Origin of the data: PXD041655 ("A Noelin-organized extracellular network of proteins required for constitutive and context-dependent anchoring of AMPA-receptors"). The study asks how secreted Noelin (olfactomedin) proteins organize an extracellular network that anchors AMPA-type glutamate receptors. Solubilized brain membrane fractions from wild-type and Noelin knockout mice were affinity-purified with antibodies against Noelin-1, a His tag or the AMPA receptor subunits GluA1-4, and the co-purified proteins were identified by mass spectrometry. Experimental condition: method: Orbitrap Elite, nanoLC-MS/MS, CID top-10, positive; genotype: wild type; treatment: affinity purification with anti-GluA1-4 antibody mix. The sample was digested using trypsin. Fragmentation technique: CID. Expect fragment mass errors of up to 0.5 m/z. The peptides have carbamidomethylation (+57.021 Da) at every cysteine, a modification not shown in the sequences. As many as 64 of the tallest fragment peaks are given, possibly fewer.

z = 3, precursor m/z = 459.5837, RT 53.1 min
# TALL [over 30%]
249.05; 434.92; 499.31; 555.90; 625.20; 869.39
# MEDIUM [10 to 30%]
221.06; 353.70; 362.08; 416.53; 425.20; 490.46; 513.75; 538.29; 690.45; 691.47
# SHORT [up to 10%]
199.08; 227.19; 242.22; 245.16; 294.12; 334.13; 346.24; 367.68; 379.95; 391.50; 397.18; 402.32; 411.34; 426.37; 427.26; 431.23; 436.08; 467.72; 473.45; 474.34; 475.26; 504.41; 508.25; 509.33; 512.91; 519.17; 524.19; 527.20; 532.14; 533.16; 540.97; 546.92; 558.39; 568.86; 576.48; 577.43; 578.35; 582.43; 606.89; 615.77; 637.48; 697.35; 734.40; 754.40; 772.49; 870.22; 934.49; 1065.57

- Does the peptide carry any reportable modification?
  No reportable modification.

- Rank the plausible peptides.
  EHIKPFSLMFK
Reliability: very high, 99%

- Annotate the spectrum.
  249.05 (b2-H2O); 294.12 (y2); 362.08 (b3-H2O or b9+++); 367.68 (b6-H2O++); 416.53 (y10+++); 425.20 (y3); 426.37 (y3 isotope); 434.92 (y7++); 499.31 (y8++); 508.25 (b4); 533.16 (b9-H2O++); 538.29 (y4); 555.90 (y9++); 625.20 (y5); 734.40 (b6-H2O); 772.49 (y6); 869.39 (y7); 870.22 (y7 isotope); 934.49 (b8-H2O)